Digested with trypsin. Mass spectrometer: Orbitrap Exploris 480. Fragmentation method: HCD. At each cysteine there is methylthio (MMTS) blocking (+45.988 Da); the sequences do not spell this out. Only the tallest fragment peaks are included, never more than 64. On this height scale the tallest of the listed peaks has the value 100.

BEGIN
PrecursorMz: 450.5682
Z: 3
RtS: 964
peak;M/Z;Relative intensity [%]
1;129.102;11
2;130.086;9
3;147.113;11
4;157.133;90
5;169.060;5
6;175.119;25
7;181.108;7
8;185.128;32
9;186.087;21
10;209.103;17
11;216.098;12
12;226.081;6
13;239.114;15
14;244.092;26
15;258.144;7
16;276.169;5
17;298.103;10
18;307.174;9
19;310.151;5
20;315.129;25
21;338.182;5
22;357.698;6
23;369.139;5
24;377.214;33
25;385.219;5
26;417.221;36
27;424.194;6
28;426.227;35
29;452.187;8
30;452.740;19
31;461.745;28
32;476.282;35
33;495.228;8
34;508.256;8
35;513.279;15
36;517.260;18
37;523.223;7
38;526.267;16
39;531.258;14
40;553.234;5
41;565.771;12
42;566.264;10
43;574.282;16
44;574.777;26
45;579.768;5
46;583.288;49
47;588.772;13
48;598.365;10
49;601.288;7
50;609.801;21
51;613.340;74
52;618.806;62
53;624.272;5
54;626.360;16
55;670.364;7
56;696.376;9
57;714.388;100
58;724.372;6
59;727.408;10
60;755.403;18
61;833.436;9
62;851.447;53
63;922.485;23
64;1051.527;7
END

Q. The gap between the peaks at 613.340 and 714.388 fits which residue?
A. The residue mass of threonine (T) is 101.048, which matches the gap of 101.048.

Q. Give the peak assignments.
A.
714.388: y6
157.133: a2
613.340: y5
618.806: y11++
851.447: y7
583.288: y10++
417.221: y7-H2O++
476.282: y4
426.227: y7++
377.214: y3
185.128: b2
461.745: y8++
574.777: y10-NH3++
244.092: internal NE
175.119: y1
315.129: internal ANE
922.485: y8
609.801: y11-H2O++
186.087: internal AN
452.740: y8-H2O++
517.260: y9-H2O++
209.103: internal AH
574.282: y10-H2O++
526.267: y9++
239.114: internal HT
216.098: internal NE-CO
307.174: y5++
696.376: y6-H2O
833.436: y7-H2O
452.187: internal NEAH
1051.527: y9
181.108: internal AH-CO
357.698: y6++
226.081: internal NE-H2O
276.169: y2
310.151: internal AHT
338.182: internal THV

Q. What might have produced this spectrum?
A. LANEAHTHVTTR
P(correct): 0.99
Looks chimeric with: RVEQLEK (2+, m/z 451.26): y1 147.113, b3 385.219, b4 513.279, b5 626.360, b6 755.403